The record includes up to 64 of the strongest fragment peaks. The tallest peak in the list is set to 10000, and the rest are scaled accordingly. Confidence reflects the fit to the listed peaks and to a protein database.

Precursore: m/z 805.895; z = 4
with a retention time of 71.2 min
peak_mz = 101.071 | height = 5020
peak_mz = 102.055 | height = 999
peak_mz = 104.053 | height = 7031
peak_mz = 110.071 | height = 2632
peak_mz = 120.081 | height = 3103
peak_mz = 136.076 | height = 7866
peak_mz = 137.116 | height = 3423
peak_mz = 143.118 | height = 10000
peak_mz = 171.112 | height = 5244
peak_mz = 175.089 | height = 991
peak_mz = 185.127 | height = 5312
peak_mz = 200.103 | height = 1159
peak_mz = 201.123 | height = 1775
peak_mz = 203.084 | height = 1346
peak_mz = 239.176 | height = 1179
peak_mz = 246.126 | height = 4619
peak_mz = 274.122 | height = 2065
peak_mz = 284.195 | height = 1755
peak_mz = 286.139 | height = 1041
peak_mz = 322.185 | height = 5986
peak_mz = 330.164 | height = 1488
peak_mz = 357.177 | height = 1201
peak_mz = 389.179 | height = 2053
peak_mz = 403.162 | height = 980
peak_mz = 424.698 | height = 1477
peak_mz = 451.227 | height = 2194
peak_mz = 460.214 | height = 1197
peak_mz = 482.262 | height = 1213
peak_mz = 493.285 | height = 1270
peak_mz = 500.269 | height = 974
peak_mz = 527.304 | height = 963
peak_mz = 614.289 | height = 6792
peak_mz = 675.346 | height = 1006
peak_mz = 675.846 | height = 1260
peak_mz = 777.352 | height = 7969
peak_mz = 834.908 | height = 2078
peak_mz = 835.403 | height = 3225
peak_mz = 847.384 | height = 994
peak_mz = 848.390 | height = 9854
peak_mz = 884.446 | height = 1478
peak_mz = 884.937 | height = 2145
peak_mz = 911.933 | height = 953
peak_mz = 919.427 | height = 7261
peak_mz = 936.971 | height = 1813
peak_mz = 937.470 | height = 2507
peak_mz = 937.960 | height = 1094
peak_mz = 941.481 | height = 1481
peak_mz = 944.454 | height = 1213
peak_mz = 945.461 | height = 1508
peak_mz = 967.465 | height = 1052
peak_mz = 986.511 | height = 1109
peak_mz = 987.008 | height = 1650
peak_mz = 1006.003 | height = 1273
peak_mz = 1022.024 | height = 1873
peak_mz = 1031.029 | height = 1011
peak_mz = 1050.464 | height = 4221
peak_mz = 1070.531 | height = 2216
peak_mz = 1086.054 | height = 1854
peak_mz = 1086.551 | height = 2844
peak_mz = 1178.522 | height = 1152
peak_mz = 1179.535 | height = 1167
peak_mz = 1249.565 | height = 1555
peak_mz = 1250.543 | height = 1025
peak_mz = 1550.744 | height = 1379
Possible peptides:
#1 GLLSELLHNC[Carbamidomethyl]DGQLK[Label:13C(6)15N(2)]GEVAQMAAYYEHR[Label:13C(6)15N(4)] (99%)
Modified residues: carbamidomethylation on C10, a heavy SILAC label on K15 and a heavy SILAC label on R28 | Calculated mass: 3219.5560 Da | Cleavages seen: 16 of 27 | From protein: Replication factor C subunit 3 (RFC3, P40938) | Residues: 294-321 | Neutral mass: 3219.551 Da
Fragment assignments: 143.118 (a2+); 848.390 (y6+); 777.352 (y5+); 136.076 (imm(Y)); 919.427 (y7+); 104.053 (imm(M)); 614.289 (y4+); 322.185 (y2+); 185.127 (y1+); 171.112 (b2+); 101.071 (imm(Q)); 1050.464 (y8+); 1086.551 (b20++ M+1); 110.071 (imm(H)); 937.470 (b17++ M+1); 451.227 (y3+); 274.122 (MAA internal); 389.179 (y5++); 1022.024 (b19++); 1086.054 (b20++); 936.971 (b17++); 201.123 (LS internal); 284.195 (b3+); 987.008 (b18++ M+1); 1249.565 (y10+); 330.164 (LSE internal); 424.698 (y6++); 1550.744 (b14+); 203.084 (MA internal); 482.262 (b5-H2O+); 357.177 (GEVA internal); 460.214 (y7++); 1179.535 (y20++); 200.103 (AQ internal); 1178.522 (y9+); 986.511 (b18++); 286.139 (GEV internal); 102.055 (imm(E)); 175.089 (MA-CO internal); 500.269 (b5+)

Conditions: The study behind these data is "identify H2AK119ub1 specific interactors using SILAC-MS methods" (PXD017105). Species of origin: Homo sapiens. Experimental condition: strain: HEK293T; material: nuclear extract pull-down; extract: mononucleosome pull-down, in-gel digest; bait: H2AK119ub1 mononucleosome and unmodified H2A mononucleosome mixed. The proteins had been digested by trypsin. The mass spectrometer used was Q Exactive, with HCD as the fragmentation method.